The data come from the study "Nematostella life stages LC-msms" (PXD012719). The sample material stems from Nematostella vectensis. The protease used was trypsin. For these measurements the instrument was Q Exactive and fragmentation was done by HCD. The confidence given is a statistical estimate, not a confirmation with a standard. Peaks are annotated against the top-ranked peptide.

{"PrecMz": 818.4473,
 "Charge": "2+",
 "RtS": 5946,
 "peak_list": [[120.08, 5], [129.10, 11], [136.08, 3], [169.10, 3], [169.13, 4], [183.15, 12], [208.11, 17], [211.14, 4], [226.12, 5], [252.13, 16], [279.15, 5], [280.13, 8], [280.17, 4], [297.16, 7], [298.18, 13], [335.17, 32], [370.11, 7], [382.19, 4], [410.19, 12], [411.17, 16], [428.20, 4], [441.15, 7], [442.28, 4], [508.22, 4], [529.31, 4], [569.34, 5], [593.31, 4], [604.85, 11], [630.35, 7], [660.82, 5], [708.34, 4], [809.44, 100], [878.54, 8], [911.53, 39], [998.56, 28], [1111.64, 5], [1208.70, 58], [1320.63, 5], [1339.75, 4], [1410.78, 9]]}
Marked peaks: 442.28 -> y4, 529.31 -> y5 +S, 630.35 -> y6 +T, 911.53 -> y9 +PAL, 998.56 -> y10 +S, 1111.64 -> y11 +L, 1208.70 -> y12 +P, 604.85 -> y12^2, 1339.75 -> y13 +M, 1410.78 -> y14 +A, 226.12 -> b2 +QP, 297.16 -> b3 +A, 428.20 -> b4 +M, 208.11 -> b2-H2O, 279.15 -> b3-H2O, 280.13 -> b3-NH3, 410.19 -> b4-H2O, 411.17 -> b4-NH3, 508.22 -> b5-NH3, 708.34 -> b7-NH3, 809.44 -> p-H2O^2, 169.10 -> PA internal, 183.15 -> PL-CO internal, 211.14 -> PL internal, 280.17 -> PLS-H2O internal, 298.18 -> PLS internal
Possible identities:
* QPAMPLSPALTSPLGR (confidence 0.99)
Modified residues: none | Chemical formula: C72H122N20O21S | Precursor mass error: -0.8 ppm | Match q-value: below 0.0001 | Neutral mass: 1634.880 Da